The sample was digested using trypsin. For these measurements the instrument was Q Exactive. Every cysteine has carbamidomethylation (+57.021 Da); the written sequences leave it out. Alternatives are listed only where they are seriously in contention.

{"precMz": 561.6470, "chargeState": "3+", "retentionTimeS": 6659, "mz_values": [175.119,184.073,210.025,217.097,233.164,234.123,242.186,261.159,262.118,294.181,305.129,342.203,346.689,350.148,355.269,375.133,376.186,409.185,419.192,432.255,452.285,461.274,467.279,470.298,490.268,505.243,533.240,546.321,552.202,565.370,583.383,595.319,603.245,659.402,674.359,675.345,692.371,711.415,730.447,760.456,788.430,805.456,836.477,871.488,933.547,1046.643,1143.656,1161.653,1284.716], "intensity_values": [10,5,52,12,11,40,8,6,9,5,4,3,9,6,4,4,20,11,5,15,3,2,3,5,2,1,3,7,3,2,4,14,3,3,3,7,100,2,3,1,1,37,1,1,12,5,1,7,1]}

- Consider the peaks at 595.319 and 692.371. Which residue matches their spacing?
  Subtraction gives 97.052, which matches the residue mass of proline (P) (97.053).

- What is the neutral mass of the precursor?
  1681.919 Da, found by subtracting 1.00728 from the m/z and multiplying the difference by 3.

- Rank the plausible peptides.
  NFFLDLKLPYSAVR [confident]

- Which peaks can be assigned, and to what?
  m/z 175.119: y1
m/z 233.164: int(FL-CO)
m/z 234.123: a2
m/z 242.186: int(LK)
m/z 261.159: int(FL)
m/z 262.118: b2
m/z 342.203: int(LDL)
m/z 346.689: y6++
m/z 355.269: int(LKL)
m/z 376.186: int(FLD)
m/z 409.185: b3
m/z 419.192: int(PYSA)
m/z 432.255: y4
m/z 467.279: y8++
m/z 470.298: int(LDLK)
m/z 505.243: b4-NH3
m/z 595.319: y5
m/z 674.359: y6-H2O
m/z 675.345: y6-NH3
m/z 692.371: y6
m/z 711.415: y12++
m/z 788.430: y7-NH3
m/z 805.456: y7
m/z 933.547: y8
m/z 1046.643: y9
m/z 1143.656: y10-H2O
m/z 1161.653: y10